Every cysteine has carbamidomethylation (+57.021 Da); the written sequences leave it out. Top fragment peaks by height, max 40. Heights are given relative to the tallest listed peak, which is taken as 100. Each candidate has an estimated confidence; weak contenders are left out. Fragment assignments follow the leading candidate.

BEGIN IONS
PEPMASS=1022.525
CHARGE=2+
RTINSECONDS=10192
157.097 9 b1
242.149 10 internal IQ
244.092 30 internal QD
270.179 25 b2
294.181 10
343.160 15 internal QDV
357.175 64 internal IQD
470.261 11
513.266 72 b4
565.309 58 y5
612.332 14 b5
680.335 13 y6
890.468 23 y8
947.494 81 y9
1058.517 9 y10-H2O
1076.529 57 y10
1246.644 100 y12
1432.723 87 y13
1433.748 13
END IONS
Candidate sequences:
1. (carb)-LIQDVWGIEGPIDAAFTR [85%]
Elemental formula: C93H142N24O28 | Monoisotopic mass: 2043.0425 Da | Matched intensity: 95% | Backbone bonds with an ion: 10 of 17 | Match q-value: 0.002 | Measured neutral mass: 2043.035 Da | Residues the ladder does not order: Q3-D4, G7-I8, P11-I12, A14-R18

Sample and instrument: Proteins were subjected to digestion with trypsin. These spectra were measured on Q Exactive Plus.